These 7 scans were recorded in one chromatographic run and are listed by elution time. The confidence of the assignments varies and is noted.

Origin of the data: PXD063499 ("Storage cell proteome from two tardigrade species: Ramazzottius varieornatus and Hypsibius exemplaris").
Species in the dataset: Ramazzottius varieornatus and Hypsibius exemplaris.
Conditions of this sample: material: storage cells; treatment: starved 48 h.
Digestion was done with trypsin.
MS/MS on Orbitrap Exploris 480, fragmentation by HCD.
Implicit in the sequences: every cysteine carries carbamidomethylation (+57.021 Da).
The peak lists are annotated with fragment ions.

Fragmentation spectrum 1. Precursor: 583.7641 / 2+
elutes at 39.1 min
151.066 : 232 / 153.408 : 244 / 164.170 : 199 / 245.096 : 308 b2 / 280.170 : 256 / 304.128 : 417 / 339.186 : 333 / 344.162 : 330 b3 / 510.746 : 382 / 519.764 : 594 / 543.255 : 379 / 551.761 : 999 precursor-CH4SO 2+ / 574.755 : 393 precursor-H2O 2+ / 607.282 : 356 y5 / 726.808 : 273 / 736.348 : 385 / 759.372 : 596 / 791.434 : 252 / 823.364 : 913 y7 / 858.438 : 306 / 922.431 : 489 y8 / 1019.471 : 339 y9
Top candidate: M(+15.99)PVSEDM(+15.99)LGR
Match probability: 90%
Other contenders: nothing close

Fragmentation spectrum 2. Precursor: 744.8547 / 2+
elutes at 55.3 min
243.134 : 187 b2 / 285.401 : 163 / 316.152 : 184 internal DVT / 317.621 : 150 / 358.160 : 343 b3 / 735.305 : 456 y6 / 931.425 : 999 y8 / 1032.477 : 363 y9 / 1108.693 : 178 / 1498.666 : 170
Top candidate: IEDVTPVPSDCTR
Match probability: 90%
Other contenders: nothing close

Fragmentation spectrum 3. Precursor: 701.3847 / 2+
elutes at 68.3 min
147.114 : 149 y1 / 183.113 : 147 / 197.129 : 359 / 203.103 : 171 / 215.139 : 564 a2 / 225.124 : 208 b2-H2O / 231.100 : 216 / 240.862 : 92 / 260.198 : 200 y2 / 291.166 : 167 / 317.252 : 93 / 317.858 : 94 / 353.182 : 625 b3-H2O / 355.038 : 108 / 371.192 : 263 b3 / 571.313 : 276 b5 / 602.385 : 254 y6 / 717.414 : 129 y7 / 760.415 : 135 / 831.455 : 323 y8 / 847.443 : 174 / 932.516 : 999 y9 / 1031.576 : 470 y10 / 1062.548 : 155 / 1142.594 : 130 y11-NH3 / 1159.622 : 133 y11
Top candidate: EIQVTNDGATILK
Match probability: 99%
Other contenders: nothing close

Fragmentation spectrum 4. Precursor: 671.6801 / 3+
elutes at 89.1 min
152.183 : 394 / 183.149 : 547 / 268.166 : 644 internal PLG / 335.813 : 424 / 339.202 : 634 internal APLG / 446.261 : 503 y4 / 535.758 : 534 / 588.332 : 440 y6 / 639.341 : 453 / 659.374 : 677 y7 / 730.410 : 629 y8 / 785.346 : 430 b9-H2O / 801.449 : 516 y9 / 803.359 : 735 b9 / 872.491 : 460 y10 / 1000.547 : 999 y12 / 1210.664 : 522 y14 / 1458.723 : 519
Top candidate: QADASTSAAPLGAAAAAAAAVEK
Match probability: 90%
Other contenders: nothing close

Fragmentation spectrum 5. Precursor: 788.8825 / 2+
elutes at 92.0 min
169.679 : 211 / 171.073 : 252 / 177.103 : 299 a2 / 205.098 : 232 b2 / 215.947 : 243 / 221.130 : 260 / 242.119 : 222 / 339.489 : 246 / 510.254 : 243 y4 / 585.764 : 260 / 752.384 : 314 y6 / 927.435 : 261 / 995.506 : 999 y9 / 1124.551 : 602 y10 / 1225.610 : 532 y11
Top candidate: FGFTEGSVELYAEK
Match probability: 90%
Other contenders: nothing close

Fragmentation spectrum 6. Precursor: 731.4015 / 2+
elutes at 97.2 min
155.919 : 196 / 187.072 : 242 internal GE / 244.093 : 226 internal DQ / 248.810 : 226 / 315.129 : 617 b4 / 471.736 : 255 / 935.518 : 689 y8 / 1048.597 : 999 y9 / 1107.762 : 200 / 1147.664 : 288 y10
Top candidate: AGGEVLTFDQLALK
Match probability: 60%
Other contenders: nothing close

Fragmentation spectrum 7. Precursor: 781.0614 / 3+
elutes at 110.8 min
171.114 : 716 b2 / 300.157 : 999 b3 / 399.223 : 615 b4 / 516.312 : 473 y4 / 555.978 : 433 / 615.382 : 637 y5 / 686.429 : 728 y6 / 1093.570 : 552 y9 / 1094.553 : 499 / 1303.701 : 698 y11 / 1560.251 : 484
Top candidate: GIEVIYM(+15.99)TDPIDEYAVQQLK
Match probability: 90%
Other contenders: nothing close